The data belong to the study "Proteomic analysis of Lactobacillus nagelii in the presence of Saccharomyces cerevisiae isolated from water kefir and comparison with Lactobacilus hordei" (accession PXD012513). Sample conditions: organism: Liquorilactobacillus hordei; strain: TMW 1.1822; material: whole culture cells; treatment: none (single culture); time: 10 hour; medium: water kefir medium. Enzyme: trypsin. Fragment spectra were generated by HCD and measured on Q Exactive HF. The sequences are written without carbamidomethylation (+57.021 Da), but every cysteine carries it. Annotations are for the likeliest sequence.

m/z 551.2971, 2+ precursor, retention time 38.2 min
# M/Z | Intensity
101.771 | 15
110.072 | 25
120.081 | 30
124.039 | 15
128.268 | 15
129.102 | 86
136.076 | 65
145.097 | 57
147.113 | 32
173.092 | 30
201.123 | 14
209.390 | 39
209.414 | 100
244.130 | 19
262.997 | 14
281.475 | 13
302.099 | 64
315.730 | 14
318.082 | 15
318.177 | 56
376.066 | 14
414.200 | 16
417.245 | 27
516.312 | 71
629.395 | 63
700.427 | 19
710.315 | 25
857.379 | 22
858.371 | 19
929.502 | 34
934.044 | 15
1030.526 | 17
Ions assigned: y1-H2O (129.102), y5 (516.312), y6 (629.395), a2 (145.097), y3 (318.177), y9 (929.502), y1 (147.113), b2 (173.092), y4 (417.245), y7 (700.427), int(DNAL) (414.200)
Peptide call: ATDNALVVNGK
Estimated confidence: 0.99
PTMs: none
Monoisotopic mass: 1100.5826 Da
Cleavages seen: 7 of 10
Specificity: one end was not made by the enzyme
Order not shown by the fragments: A1-T2, D3-N4, N9-G10